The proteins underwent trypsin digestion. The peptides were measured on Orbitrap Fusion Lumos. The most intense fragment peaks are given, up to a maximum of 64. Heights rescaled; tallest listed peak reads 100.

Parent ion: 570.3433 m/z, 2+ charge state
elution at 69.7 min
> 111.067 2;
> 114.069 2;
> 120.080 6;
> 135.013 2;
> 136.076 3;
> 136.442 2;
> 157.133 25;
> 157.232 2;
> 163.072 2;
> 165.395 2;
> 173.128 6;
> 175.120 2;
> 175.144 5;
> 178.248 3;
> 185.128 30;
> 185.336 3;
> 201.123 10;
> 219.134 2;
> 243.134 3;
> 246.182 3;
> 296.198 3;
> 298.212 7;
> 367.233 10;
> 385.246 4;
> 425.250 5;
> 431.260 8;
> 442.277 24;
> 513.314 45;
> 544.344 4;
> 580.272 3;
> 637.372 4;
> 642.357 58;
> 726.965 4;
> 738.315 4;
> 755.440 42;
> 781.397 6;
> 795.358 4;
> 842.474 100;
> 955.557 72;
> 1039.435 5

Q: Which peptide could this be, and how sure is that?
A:
- AILSLEAPIGR, 99%

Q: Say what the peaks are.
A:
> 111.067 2 unassigned;
> 114.069 2 unassigned;
> 120.080 6 unassigned;
> 135.013 2 unassigned;
> 136.076 3 unassigned;
> 136.442 2 unassigned;
> 157.133 25 a2;
> 157.232 2 unassigned;
> 163.072 2 unassigned;
> 165.395 2 unassigned;
> 173.128 6 internal LS-28;
> 175.120 2 y1;
> 175.144 5 unassigned;
> 178.248 3 unassigned;
> 185.128 30 b2;
> 185.336 3 unassigned;
> 201.123 10 internal LS;
> 219.134 2 unassigned;
> 243.134 3 internal LE;
> 246.182 3 unassigned;
> 296.198 3 unassigned;
> 298.212 7 b3;
> 367.233 10 b4-18;
> 385.246 4 b4;
> 425.250 5 y4-17;
> 431.260 8 unassigned;
> 442.277 24 y4;
> 513.314 45 y5;
> 544.344 4 unassigned;
> 580.272 3 unassigned;
> 637.372 4 unassigned;
> 642.357 58 y6;
> 726.965 4 unassigned;
> 738.315 4 unassigned;
> 755.440 42 y7;
> 781.397 6 unassigned;
> 795.358 4 unassigned;
> 842.474 100 y8;
> 955.557 72 y9;
> 1039.435 5 unassigned